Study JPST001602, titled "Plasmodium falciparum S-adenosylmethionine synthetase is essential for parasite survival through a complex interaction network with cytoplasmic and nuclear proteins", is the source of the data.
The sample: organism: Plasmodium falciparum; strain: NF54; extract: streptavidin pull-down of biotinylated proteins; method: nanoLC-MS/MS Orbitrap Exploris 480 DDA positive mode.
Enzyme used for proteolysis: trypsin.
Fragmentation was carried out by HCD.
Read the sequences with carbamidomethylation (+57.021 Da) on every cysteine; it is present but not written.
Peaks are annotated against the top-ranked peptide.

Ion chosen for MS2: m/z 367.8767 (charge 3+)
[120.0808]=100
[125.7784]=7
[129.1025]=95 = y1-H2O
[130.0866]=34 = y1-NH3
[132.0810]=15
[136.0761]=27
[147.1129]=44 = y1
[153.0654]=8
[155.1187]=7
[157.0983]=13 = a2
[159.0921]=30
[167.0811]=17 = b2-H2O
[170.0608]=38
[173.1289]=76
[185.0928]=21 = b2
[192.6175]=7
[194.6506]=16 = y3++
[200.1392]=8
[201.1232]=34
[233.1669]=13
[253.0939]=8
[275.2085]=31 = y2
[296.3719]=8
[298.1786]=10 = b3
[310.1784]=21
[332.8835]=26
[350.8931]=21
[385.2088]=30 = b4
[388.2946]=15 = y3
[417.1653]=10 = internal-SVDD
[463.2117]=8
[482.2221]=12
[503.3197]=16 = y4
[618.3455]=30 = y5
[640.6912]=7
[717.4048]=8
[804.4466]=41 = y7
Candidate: PSLSVDDIKK
Confidence: high, 99%
Formula: C48H84N12O17; Precursor mass error: +0.5 ppm; Explained intensity: 46%; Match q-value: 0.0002; Measured neutral mass: 1100.608 Da; Order not shown by the fragments: P1-S2